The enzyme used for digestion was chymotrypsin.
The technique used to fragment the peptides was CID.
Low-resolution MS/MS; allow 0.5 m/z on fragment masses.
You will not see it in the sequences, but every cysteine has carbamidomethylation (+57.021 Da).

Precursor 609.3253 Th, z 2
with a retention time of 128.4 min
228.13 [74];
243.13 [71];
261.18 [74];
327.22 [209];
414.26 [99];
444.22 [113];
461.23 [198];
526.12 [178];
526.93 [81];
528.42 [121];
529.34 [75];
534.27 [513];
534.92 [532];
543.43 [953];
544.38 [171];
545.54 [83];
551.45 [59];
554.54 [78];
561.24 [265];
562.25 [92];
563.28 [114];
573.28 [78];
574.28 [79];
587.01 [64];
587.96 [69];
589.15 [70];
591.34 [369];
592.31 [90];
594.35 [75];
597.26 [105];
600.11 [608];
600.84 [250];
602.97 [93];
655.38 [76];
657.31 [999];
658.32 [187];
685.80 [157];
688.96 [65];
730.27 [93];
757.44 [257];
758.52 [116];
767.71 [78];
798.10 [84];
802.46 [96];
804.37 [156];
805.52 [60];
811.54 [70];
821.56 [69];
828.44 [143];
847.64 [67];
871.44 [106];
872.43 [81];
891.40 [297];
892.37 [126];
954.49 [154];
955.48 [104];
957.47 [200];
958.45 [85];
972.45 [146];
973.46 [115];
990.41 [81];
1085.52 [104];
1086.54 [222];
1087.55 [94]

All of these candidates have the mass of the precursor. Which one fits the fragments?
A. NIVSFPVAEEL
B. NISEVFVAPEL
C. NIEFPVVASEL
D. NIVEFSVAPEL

A, sequence NIVSFPVAEEL.

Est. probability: 0.99
Peaks accounted for:
261.18 → y2+
461.23 → y4+
657.31 → y6+
804.37 → y7+
891.40 → y8+
990.41 → y9+
228.13 → b2+
327.22 → b3+
414.26 → b4+
561.24 → b5+
757.44 → b7+
828.44 → b8+
957.47 → b9+
1086.54 → b10+
243.13 → y2-H2O+
972.45 → y9-H2O+
1085.52 → y10-H2O+
811.54 → b8-NH3+
600.11 → parent-H2O++
562.25 → b5+ M+1
758.52 → b7+ M+1
805.52 → y7+ M+1
892.37 → y8+ M+1
958.45 → b9+ M+1
973.46 → y9-H2O+ M+1
1087.55 → b10+ M+1